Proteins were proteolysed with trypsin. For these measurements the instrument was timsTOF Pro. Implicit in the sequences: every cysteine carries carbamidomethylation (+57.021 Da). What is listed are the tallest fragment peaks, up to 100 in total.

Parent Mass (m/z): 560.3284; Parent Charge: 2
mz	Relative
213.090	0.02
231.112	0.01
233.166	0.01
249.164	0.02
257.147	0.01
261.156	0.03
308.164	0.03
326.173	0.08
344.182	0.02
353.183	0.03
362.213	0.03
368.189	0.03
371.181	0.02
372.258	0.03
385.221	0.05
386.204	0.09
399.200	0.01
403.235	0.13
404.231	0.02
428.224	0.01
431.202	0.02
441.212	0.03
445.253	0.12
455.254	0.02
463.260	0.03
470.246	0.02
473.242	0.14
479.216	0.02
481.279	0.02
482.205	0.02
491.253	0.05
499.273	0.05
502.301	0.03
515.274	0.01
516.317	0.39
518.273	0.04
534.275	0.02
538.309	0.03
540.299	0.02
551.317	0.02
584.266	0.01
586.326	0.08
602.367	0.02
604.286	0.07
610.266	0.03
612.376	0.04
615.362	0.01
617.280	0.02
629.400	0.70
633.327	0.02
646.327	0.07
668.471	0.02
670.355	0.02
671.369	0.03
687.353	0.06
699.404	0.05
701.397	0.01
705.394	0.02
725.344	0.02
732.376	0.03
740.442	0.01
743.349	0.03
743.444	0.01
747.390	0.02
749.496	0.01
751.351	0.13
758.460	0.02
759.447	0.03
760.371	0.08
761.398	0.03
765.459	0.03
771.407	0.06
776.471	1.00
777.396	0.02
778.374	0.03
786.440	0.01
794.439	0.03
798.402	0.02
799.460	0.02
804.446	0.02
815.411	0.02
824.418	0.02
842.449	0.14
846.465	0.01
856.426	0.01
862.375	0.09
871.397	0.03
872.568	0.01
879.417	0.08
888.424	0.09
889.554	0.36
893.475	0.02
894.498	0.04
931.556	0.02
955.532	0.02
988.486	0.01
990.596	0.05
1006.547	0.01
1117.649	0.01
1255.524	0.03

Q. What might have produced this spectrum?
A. ETLFLIQQK
Probability: 99%

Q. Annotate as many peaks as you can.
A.
ion	m/z
b2-H2O	213.090
b3-H2O	326.173
b3	344.182
y3-H2O	385.221
y3-NH3	386.204
y3	403.235
a4	463.260
b4-H2O	473.242
b4	491.253
int. FLIQ	502.301
y4	516.317
precursor-H2O²⁺	551.317
b5-H2O	586.326
y5-NH3	612.376
y5	629.400
b6-H2O	699.404
y6-NH3	759.447
y6	776.471
y7	889.554
b8-H2O	955.532
y8	990.596

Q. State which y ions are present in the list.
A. y3, y4, y5, y6, y7 and y8.

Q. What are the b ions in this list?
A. b3 and b4.

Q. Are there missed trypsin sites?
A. Zero missed sites.

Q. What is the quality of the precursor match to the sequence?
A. The calculated m/z equals 560.3241; accordingly, the error equals +7.8 ppm.